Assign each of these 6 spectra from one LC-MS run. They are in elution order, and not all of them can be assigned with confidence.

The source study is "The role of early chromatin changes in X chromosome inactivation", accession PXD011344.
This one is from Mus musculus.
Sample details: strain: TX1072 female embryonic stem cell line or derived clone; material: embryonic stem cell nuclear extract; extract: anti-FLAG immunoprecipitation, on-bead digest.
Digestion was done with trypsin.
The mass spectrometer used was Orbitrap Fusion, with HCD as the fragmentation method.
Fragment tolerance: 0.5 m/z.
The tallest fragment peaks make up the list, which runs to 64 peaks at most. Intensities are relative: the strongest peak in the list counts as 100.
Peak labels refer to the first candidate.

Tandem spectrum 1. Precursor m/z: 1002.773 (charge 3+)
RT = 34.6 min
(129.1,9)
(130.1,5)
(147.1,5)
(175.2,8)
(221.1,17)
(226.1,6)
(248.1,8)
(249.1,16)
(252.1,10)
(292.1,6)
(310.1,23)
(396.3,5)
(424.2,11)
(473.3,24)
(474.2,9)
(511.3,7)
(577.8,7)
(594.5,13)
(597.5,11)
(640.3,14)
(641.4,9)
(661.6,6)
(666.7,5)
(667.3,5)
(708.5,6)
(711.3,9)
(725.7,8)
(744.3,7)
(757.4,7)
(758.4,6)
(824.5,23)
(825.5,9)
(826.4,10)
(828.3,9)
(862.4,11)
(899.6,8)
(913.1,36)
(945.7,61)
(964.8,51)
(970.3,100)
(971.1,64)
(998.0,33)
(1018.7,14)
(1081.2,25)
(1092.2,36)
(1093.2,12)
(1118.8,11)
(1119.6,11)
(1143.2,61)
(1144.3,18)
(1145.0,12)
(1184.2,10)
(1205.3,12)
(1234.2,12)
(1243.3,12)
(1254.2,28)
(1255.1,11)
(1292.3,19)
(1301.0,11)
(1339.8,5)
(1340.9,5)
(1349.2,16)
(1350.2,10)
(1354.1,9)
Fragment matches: 147.1 -> y1 | 248.1 -> y2 | 473.3 -> y4 | 824.5 -> y7 | 666.7 -> y11^2 | 1292.3 -> y22^2 | 1349.2 -> y23^2 | 945.7 -> y24^3 | 310.1 -> b3 | 424.2 -> b4 | 511.3 -> b5 | 711.3 -> b7 | 826.4 -> b8 | 1092.2 -> b19^2 | 129.1 -> y1-H2O | 1243.3 -> y22-H3PO4^2 | 913.1 -> y24-H3PO4^3 | 292.1 -> b3-H2O | 1018.7 -> b18-H2O^2 | 396.3 -> a4 | 640.3 -> y5 or b6 | 1184.2 -> y20^2 or b21^2 | 970.3 -> parent-H3PO4^3 | 474.2 -> y4 iso1 | 825.5 -> y7 iso1
Peptide: TAHNSEADLEESFNEHELEPSS[Phospho]PKTK
Assignment confidence: tentative, 55%
Alternative assignments: TAHNSEADLEESFNEHELEPS[Phospho]SPKTK, speculative, 35%
Positional isomers that this scan does not fully resolve.
Protein's organism: Mus musculus

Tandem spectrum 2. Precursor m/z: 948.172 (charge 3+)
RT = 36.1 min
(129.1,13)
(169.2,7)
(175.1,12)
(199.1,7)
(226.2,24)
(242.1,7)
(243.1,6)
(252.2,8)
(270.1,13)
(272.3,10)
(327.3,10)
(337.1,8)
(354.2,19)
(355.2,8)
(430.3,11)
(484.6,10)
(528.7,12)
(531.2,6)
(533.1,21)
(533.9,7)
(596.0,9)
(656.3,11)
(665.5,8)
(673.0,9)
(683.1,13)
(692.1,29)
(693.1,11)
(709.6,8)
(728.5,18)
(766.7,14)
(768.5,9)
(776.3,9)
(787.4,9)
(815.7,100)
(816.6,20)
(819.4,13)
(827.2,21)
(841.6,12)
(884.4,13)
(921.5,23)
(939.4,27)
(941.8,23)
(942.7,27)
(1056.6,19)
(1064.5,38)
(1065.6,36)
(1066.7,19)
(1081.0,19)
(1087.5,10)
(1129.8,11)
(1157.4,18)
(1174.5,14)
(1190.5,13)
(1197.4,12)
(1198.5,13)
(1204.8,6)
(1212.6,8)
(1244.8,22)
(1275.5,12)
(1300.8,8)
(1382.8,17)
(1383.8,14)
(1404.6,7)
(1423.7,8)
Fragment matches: 430.3 -> y4 | 531.2 -> y5 | 787.4 -> y7 | 1056.6 -> y10 | 1382.8 -> y13 | 692.1 -> y13^2 | 1081.0 -> y22^2 | 921.5 -> b10 | 1190.5 -> b13 | 129.1 -> y1-H2O | 337.1 -> b4-H2O | 884.4 -> b19-H2O^2 | 169.2 -> a2 | 1383.8 -> y13 iso1
Peptide: VPSAPTEPAAPATPTAPQTPTAQKTPSVK isolated at M+1
Assignment confidence: fair, 80%
Alternative assignments: VPSAPTEPAAPATPTAPQ[Deamidated]TPTAQKTPSVK, speculative, 10%
Deamidation and a 13C precursor both add about 1 Da.
Protein's organism: Mus musculus

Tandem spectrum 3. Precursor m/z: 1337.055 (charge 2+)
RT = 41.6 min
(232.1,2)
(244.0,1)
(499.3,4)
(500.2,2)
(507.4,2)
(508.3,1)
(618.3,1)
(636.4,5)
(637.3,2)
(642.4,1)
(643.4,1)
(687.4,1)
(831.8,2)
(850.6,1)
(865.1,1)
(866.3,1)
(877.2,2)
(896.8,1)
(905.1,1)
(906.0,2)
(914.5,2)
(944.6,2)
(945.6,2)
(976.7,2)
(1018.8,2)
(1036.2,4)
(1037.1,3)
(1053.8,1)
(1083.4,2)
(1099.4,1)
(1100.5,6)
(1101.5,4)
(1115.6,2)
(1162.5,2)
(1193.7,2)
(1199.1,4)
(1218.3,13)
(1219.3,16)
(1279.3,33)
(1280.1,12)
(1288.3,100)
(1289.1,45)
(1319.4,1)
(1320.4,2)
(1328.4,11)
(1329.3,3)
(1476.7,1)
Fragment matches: 507.4 -> y4 | 636.4 -> y5 | 1100.5 -> y9 | 1288.3 -> parent-H3PO4^2 | 1328.4 -> parent-H2O^2 | 637.3 -> y5 iso1
Peptide: ENVEYIEREES[Phospho]DGEYDEFGRK
Assignment confidence: fair, 75%
Alternative assignments: ENVEY[Phospho]IEREESDGEYDEFGRK, speculative, 5%
Positional isomers that this scan does not fully resolve.

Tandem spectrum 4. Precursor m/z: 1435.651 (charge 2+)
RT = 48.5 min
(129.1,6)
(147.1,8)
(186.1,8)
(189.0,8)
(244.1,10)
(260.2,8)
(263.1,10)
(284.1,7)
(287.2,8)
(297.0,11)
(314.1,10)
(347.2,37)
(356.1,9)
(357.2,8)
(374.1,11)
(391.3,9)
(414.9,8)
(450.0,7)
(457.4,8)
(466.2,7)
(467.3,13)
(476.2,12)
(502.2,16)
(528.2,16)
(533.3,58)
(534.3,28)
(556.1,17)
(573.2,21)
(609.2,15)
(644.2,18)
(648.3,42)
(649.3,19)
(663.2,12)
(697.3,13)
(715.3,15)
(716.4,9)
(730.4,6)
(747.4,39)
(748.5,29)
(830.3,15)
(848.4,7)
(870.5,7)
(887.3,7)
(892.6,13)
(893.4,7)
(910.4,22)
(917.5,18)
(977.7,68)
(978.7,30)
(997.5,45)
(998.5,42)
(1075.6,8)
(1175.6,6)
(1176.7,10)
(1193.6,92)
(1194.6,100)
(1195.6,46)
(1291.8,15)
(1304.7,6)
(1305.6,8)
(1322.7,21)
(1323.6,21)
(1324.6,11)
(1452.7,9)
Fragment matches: 147.1 -> y1 | 260.2 -> y2 | 347.2 -> y3 | 476.2 -> y4 | 533.3 -> y5 | 648.3 -> y6 | 747.4 -> y7 | 910.4 -> y8 | 997.5 -> y9 | 1193.6 -> y11 | 1322.7 -> y12 | 189.0 -> b2 | 374.1 -> b4 | 502.2 -> b5 | 573.2 -> b6 | 644.2 -> b7 | 715.3 -> b8 | 830.3 -> b9 | 887.3 -> b10 | 1075.6 -> b12 | 129.1 -> y1-H2O | 730.4 -> y7-NH3 | 1175.6 -> y11-H2O | 1304.7 -> y12-H2O | 1305.6 -> y12-NH3 | 356.1 -> b4-H2O | 556.1 -> b6-NH3 | 697.3 -> b8-H2O | 870.5 -> b10-NH3 | 534.3 -> y5 iso1 | 649.3 -> y6 iso1 | 716.4 -> b8 iso1 | 1323.6 -> y12 iso1
Peptide: STGQQAAADGSTASNAEEPVSYVDGESLK isolated at M+1
Assignment confidence: fair, 80%
Alternative assignments: STGQQAAADGSTASN[Deamidated]AEEPVSYVDGESLK, speculative, 5%
Deamidation and a 13C precursor both add about 1 Da.
Protein's organism: Mus musculus

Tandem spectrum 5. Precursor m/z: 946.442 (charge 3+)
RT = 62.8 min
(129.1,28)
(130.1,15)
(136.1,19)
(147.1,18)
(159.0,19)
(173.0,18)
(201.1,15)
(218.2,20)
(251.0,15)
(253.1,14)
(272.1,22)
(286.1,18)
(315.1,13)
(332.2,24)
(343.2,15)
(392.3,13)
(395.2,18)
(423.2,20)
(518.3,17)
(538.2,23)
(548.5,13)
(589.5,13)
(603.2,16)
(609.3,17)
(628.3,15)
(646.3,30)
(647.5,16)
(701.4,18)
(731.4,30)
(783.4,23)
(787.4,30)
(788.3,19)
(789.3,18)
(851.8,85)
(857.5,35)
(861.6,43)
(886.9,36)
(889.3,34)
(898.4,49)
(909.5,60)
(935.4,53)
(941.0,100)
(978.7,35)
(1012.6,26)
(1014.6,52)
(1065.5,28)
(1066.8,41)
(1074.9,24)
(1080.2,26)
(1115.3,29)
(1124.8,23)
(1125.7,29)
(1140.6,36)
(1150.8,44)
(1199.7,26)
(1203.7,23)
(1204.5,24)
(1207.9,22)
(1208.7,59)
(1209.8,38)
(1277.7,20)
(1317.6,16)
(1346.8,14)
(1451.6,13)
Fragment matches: 147.1 -> y1 | 218.2 -> y2 | 332.2 -> y3 | 518.3 -> y5 | 589.5 -> y6 | 646.3 -> y7 | 783.4 -> y8 | 392.3 -> y8^2 | 861.6 -> y17^2 | 1115.3 -> y22^2 | 1150.8 -> y23^2 | 1207.9 -> y24^2 | 851.8 -> y25^3 | 889.3 -> y26^3 | 173.0 -> b2 | 286.1 -> b3 | 423.2 -> b4 | 538.2 -> b5 | 609.3 -> b6 | 898.4 -> b9 | 731.4 -> b21^3 | 1124.8 -> b22^2 | 129.1 -> y1-H2O | 201.1 -> y2-NH3 | 315.1 -> y3-NH3 | 628.3 -> y7-H2O | 395.2 -> a4 | 647.5 -> y7 iso1
Peptide: TALHDAAM[Oxidation]ADCPSSIQLLCD[Dehydrated]HGASVNAK
Assignment confidence: tentative, 40%
Alternative assignments: TALHDAAM[Oxidation]ADCPSS[Dehydrated]IQLLCDHGASVNAK, speculative, 15%; TALHDAAM[Oxidation]ADCPS[Dehydrated]SIQLLCDHGASVNAK, speculative, 15%
Positional isomers that this scan does not fully resolve.

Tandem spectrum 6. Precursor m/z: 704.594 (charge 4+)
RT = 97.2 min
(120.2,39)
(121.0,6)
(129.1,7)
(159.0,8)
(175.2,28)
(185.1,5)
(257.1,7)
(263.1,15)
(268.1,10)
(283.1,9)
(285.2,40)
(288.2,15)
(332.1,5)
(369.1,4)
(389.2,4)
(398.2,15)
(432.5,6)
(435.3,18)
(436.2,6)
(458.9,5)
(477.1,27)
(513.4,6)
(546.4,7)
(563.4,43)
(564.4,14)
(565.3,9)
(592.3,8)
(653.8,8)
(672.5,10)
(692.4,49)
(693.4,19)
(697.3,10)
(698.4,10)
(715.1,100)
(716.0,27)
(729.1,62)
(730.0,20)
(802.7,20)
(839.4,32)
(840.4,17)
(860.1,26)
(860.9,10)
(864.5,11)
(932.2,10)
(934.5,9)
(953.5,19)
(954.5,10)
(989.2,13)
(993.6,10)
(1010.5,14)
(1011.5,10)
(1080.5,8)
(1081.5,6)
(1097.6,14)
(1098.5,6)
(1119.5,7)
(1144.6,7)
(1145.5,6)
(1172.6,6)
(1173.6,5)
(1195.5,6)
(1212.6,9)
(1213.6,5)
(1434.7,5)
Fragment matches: 175.2 -> y1 | 288.2 -> y2 | 435.3 -> y3 | 563.4 -> y4 | 692.4 -> y5 | 839.4 -> y6 | 953.5 -> y7 | 1010.5 -> y8 | 1097.6 -> y9 | 1212.6 -> y10 | 697.3 -> y18^3 | 285.2 -> b2 | 398.2 -> b3 | 513.4 -> b4 | 864.5 -> b7 | 672.5 -> b12^2 | 729.1 -> b13^2 | 802.7 -> b14^2 | 860.1 -> b15^2 | 932.2 -> b17^2 | 989.2 -> b18^2 | 546.4 -> y4-NH3 | 993.6 -> y8-NH3 | 1080.5 -> y9-NH3 | 1195.5 -> y10-NH3 | 268.1 -> b2-NH3 | 1172.6 -> b10-NH3 | 120.2 -> F immonium | 436.2 -> y3 iso1 | 564.4 -> y4 iso1 | 693.4 -> y5 iso1 | 840.4 -> y6 iso1 | 954.5 -> y7 iso1 | 1011.5 -> y8 iso1 | 1081.5 -> y9-NH3 iso1 | 1098.5 -> y9 iso1 | 1173.6 -> b10-NH3 iso1 | 1213.6 -> y10 iso1
Peptide: FHLDLTHPVED[Dehydrated]GIFDSGNFEQFLR
Assignment confidence: tentative, 50%
Alternative assignments: FHLDLTHPVE[Dehydrated]DGIFDSGNFEQFLR, speculative, 35%
Positional isomers that this scan does not fully resolve.
Protein's organism: Mus musculus